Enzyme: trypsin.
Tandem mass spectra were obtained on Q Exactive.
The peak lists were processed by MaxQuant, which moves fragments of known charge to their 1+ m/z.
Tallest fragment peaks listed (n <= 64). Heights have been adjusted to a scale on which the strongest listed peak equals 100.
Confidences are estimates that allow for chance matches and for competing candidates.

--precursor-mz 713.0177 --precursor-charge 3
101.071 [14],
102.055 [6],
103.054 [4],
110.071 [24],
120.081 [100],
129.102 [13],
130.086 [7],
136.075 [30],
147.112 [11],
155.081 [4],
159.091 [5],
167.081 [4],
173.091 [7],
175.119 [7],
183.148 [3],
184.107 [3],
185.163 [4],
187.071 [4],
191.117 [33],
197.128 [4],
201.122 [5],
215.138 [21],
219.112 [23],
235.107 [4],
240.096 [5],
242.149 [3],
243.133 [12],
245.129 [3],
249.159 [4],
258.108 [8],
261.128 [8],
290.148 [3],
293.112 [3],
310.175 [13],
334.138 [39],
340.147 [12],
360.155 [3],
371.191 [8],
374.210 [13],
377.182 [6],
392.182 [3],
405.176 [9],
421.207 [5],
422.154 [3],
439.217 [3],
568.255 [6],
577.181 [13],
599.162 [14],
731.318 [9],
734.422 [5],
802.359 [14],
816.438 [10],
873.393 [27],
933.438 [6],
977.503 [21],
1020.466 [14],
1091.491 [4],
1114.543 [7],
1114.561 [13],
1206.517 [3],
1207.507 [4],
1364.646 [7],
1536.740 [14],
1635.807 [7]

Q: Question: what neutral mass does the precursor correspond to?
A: Take the m/z, subtract 1.00728, multiply what remains by 3, and you get 2136.031 Da.

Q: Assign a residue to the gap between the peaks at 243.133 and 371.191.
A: A residue mass of 128.059, that of glutamine (Q), matches the observed gap of 128.058.

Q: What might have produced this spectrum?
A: {"IEQMVTASYHGADEFIGLR": "secure, 99%"}

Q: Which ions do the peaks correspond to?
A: imm Q (101.07), imm E (102.06), imm H (110.07), imm F (120.08), imm Y (136.08), y1 (175.12), a2 (215.14), b2 (243.13), b3 (371.19), y6 (734.42), y9 (977.50), y10 (1114.56), y12 (1364.65), y14 (1536.74), y15 (1635.81)

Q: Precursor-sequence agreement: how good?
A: The calculated m/z is 713.0176, so the error is +0.1 ppm.

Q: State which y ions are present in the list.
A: y1, y6, y9, y10, y12, y14 and y15.